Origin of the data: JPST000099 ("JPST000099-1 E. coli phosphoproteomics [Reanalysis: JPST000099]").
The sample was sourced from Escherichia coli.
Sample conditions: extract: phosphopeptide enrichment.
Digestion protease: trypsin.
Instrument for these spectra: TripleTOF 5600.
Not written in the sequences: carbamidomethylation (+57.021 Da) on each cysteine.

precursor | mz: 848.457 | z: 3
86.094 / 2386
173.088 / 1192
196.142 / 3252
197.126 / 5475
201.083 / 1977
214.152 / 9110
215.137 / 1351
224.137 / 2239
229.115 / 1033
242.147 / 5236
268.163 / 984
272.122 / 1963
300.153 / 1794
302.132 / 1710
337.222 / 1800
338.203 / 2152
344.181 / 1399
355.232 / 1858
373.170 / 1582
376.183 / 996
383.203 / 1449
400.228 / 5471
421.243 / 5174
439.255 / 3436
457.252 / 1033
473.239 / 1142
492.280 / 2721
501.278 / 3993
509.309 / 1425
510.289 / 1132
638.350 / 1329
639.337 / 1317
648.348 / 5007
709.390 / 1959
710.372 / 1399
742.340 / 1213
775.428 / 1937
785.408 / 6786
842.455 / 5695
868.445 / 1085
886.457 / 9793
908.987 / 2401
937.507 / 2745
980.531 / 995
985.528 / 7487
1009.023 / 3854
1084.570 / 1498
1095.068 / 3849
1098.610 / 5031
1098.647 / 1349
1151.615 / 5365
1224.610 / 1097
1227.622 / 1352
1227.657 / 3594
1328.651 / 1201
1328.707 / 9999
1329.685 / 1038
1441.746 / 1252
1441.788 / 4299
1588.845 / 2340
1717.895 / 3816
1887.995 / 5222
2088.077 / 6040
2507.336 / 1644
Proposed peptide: QILTAEAVEFLTELVTHFTPQR
Confidence: confident
PTMs: none
Calculated monoisotopic mass: 2542.3431 Da
Share of listed intensity explained: 75%
Bond coverage: 18 of 21
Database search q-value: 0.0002
Protein: Malate synthase A (aceB, P08997)
Residues: 23-44
Species: Escherichia coli
Neutral mass: 2542.349 Da
Residues whose order the peaks leave open: Q1-I2, P20-R22
Labelled peaks: a2 = 214.152 | b2-H2O = 224.137 | b2 = 242.147 | b3-H2O = 337.222 | b3-NH3 = 338.203 | int LTE = 344.181 | b3 = 355.232 | int TAEA = 373.170 | y3-NH3 = 383.203 | y3 = 400.228 | b4-NH3 = 439.255 | y4 = 501.278 | b5-H2O = 509.309 | b5-NH3 = 510.289 | b6-H2O = 638.350 | b6-NH3 = 639.337 | y5 = 648.348 | b7-H2O = 709.390 | b7-NH3 = 710.372 | y6 = 785.408 | precursor-H2O(3+) = 842.455 | y7-H2O = 868.445 | y7 = 886.457 | y15(2+) = 908.987 | b9-H2O = 937.507 | y8 = 985.528 | y17(2+) = 1009.023 | b10-H2O = 1084.570 | y19(2+) = 1095.068 | y9 = 1098.610 | y20(2+) = 1151.615 | y10 = 1227.657 | y11 = 1328.707 | y12 = 1441.788 | y13 = 1588.845 | y14 = 1717.895 | y16 = 1887.995 | y18 = 2088.077